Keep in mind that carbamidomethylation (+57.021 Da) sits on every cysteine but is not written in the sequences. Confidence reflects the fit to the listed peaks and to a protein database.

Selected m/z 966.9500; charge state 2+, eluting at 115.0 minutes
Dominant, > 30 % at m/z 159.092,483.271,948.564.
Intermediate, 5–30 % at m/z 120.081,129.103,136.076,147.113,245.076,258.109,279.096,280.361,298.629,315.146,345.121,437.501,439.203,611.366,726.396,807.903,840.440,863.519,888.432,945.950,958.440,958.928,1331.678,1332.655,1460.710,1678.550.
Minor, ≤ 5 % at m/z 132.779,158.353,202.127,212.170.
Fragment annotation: 483.271 [y4], 159.092 [Imm-W], 611.366 [y5], 958.440 [p-NH3(2+)], 1331.678 [y12], 840.440 [y7], 1460.710 [y13], 315.146 [internal WQ], 726.396 [y6], 345.121 [b2], 136.076 [Imm-Y], 258.109 [internal QE]
Top hit: [Carbamyl]-DWQEGGYTINDKPNPR
Certainty: strong
Other candidates: nothing close
Modified residues: carbamylation on the N-terminus; Elemental formula: C83H121N25O29; Calculated monoisotopic mass: 1931.8762 Da; Precursor error: +4.8 ppm; Taxon: Homo sapiens; Observed mass: 1931.885 Da; Order not shown by the fragments: D1-W2, G5-I9, P13-R16

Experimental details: Species: Homo sapiens. Conditions of this sample: strain: HEK293T; material: cells; method: Q Exactive, data-dependent MS/MS. The enzyme used for digestion was trypsin. How were the ions fragmented? By HCD.